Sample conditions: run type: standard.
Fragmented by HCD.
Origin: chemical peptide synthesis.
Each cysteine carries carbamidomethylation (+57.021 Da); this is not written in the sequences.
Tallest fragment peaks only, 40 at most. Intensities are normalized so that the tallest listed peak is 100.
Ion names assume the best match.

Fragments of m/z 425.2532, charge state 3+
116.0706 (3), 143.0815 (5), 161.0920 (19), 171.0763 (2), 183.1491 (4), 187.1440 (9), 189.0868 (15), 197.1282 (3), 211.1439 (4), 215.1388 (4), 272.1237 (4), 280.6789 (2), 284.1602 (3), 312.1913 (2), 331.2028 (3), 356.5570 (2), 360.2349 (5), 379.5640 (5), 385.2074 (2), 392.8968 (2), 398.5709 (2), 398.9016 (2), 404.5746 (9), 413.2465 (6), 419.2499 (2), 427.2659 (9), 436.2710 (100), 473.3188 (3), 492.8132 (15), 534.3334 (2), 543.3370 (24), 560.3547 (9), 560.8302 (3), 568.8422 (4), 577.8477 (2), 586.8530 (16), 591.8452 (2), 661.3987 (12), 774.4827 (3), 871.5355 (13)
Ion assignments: 161.0920 a2 | 171.0763 b2-H2O | 183.1491 internal LP-CO | 187.1440 internal TL-CO | 189.0868 b2 | 197.1282 internal TL-H2O | 211.1439 internal LP | 215.1388 internal TL | 272.1237 b3-H2O | 280.6789 y5^2 | 312.1913 internal TLP | 331.2028 y6^2 | 360.2349 y3 | 385.2074 b4-H2O | 419.2499 p-H2O^3 | 427.2659 y8-H2O^2 | 436.2710 y8^2 | 473.3188 y4 | 492.8132 y9^2 | 534.3334 y10-H2O^2 | 543.3370 y10^2 | 560.3547 y5 | 577.8477 y11-H2O^2 | 586.8530 y11^2 | 661.3987 y6 | 774.4827 y7 | 871.5355 y8
Best match: TSTLPLTSLGRK (confident, 99%)
Modified residues: none
Formula: C55H100N16O18
Theoretical neutral mass: 1272.7402 Da
Explained intensity: 86%